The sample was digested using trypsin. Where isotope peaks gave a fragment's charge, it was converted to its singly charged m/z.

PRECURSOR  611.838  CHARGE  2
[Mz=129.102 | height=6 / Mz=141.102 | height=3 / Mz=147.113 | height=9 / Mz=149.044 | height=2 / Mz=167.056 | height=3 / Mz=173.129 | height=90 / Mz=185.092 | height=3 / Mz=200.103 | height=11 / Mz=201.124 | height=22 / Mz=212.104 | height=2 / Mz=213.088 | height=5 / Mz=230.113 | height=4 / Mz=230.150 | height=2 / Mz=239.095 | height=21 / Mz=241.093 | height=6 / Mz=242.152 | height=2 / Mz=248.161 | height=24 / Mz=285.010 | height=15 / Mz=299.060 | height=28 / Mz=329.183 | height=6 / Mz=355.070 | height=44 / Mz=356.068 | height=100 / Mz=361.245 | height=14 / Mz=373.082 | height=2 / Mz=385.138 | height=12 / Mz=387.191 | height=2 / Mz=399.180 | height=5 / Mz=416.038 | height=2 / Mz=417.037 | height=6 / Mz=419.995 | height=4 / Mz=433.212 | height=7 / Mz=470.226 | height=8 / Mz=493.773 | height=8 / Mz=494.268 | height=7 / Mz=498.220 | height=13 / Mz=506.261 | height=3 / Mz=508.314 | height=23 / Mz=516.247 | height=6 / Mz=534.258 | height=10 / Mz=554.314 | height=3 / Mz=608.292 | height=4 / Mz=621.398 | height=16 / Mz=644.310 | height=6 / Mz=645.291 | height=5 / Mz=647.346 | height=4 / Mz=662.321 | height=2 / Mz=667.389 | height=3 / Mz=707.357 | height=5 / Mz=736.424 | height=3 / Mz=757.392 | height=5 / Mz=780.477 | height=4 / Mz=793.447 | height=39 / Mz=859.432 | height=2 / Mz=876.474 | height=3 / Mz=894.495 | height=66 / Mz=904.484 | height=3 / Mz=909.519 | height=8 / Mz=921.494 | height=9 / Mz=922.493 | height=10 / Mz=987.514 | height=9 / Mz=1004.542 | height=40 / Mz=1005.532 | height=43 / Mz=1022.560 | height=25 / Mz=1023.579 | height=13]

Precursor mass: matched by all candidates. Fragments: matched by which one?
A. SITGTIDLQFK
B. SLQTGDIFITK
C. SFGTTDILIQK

B; SLQTGDIFITK. Count the b and y ions that match: 4 for A, 11 for B and 1 for C.

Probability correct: 99%
Peak annotations: {"y1-H2O": 129.102, "y1": 147.113, "a2": 173.129, "b2": 201.124, "int. QT-H2O": 212.104, "int. QT": 230.113, "y2-H2O": 230.150, "int. LQ": 242.152, "y2": 248.161, "b3": 329.183, "y3": 361.245, "int. TGDI": 387.191, "int. GDIF": 433.212, "b5-NH3": 470.226, "y4": 508.314, "y5": 621.398, "y6": 736.424, "y7": 793.447, "y8": 894.495, "y9-H2O": 1004.542, "y9-NH3": 1005.532, "y9": 1022.560}